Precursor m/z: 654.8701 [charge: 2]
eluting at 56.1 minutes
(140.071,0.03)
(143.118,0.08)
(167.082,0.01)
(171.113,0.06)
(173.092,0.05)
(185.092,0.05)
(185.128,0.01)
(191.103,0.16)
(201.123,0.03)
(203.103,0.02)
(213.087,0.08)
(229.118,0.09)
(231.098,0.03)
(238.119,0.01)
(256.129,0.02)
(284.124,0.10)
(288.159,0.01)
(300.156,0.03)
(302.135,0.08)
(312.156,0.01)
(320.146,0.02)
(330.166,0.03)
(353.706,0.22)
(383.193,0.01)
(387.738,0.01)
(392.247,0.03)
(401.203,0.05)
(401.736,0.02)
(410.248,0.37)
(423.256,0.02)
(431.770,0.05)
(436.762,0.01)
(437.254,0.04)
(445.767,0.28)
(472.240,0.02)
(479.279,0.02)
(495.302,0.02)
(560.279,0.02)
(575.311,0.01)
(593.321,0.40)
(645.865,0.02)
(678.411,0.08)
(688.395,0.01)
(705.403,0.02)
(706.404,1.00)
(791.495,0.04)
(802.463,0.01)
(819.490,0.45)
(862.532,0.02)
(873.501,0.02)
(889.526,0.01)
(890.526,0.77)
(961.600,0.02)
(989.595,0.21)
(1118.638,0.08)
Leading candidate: [+304.2071]-SSNLLAVETA, 99%
Mods: a TMTpro tag on the N-terminus; Elemental formula: C50[13C]7H98N12[15N]2O20; Calculated monoisotopic mass: 1307.7257 Da; Matched intensity: 75%; Bond coverage: 8 of 9; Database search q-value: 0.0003; Observed mass: 1307.726 Da
Peak identities:
ion	m/z
AV-CO internal	143.12
AV internal	171.11
y2-H2O	173.09
LA internal	185.13
y2	191.10
VE-CO internal	201.12
ET-CO internal	203.10
ET-H2O internal	213.09
VE internal	229.12
ET internal	231.10
AVE internal	300.16
y3-H2O	302.14
VET-H2O internal	312.16
y3	320.15
VET internal	330.17
b1	392.25
y4-H2O	401.20
y5-H2O	472.24
b2	479.28
b3-H2O	575.31
b3	593.32
p-H2O++	645.87
a4	678.41
b4-H2O	688.40
b4	706.40
a5	791.50
b5-NH3	802.46
b5	819.49
a6	862.53
b6-NH3	873.50
b6	890.53
a7	961.60
b7	989.60
b8	1118.64

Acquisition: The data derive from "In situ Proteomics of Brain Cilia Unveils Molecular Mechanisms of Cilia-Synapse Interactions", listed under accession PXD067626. Organism of origin: Mus musculus. The sample: extract: streptavidin-enriched biotinylated proteins; fraction: fraction 5. The protease here was trypsin. The experiment used HCD for fragmentation.